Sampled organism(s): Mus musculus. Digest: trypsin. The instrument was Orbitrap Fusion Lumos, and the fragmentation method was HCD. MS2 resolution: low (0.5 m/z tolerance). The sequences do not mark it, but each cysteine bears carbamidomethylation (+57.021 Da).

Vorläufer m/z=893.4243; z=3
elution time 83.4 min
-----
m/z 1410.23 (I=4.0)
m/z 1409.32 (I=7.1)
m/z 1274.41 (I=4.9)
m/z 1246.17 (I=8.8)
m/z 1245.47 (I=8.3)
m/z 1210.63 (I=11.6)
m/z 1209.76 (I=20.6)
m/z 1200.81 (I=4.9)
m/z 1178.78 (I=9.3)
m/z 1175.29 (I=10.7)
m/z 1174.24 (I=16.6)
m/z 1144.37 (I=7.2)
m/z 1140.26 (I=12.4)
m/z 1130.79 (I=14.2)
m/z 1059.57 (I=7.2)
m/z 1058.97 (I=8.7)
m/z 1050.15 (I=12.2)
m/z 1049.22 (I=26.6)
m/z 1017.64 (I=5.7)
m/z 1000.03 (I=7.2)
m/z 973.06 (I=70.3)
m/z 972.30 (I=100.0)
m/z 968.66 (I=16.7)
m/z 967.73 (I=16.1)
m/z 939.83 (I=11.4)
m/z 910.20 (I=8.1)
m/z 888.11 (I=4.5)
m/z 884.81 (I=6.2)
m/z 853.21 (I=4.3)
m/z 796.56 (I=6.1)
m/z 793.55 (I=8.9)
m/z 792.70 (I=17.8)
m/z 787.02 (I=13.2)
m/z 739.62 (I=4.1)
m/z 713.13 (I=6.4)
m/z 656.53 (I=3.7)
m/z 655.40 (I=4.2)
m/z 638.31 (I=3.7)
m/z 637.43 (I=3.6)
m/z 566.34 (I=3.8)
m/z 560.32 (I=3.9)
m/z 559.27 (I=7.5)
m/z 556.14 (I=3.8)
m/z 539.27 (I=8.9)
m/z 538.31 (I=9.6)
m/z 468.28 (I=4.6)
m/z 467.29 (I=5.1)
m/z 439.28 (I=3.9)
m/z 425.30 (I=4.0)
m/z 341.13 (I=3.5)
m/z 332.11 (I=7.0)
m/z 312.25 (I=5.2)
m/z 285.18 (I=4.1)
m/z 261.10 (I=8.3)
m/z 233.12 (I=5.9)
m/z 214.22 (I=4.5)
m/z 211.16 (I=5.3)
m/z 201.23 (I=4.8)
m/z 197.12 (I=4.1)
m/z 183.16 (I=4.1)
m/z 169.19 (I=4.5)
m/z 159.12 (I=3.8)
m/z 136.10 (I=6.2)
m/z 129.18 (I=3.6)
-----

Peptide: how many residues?
21 residues in total.

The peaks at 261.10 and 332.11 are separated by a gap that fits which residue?
Spacing 71.01 -> alanine (A), residue mass 71.04.

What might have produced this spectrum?
MEASYYDNIIEQQRLEPEFFR [0.99]

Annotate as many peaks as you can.
imm(Y): 136.10
a2: 233.12
b2: 261.10
b3: 332.11
y12++: 796.56
y13++: 853.21
y14++: 910.20
y15++: 967.73
y16++: 1049.22
y17++: 1130.79
y18++: 1174.24
y19++: 1209.76
y20++: 1274.41